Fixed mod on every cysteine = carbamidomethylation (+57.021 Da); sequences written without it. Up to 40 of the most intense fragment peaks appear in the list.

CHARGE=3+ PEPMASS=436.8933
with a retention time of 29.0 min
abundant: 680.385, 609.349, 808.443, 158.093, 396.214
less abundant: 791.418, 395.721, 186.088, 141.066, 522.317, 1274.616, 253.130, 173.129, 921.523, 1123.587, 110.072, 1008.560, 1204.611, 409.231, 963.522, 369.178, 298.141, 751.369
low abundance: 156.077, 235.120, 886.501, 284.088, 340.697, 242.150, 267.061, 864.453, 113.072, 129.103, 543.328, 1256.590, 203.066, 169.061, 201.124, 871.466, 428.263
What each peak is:
156.08 y1 +H
253.13 y2 +P
409.23 y3 +R
522.32 y4 +L
609.35 y5 +S
680.39 y6 +A
340.70 y6^2
808.44 y7 +Q
921.52 y8 +L
1008.56 y9 +S
1123.59 y10 +D
186.09 b2 +NA
235.12 y2-18
791.42 y7-17
395.72 y7-18^2
396.21 y7-17^2
169.06 b2-17
284.09 b3-17
158.09 a2
173.13 int SL-28
201.12 int SL
203.07 int DS
242.15 int LQ
428.26 int ASLR
110.07 H immonium
What it could be:
  NADSLQASLRPH | 99%
Elemental formula: C54H89N19O19; Theoretical neutral mass: 1307.6582 Da; Mass error: -0.1 ppm; Cleavages seen: 10 of 11; Protein: Apolipoprotein A-IV (APOA4, P06727); Taxon: Homo sapiens; Precursor neutral mass: 1307.658 Da; Stretches of unproven order: N1-A2

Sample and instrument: Organism of origin: Homo sapiens. No protease was added before measurement. The experiment used Q Exactive as its mass spectrometer.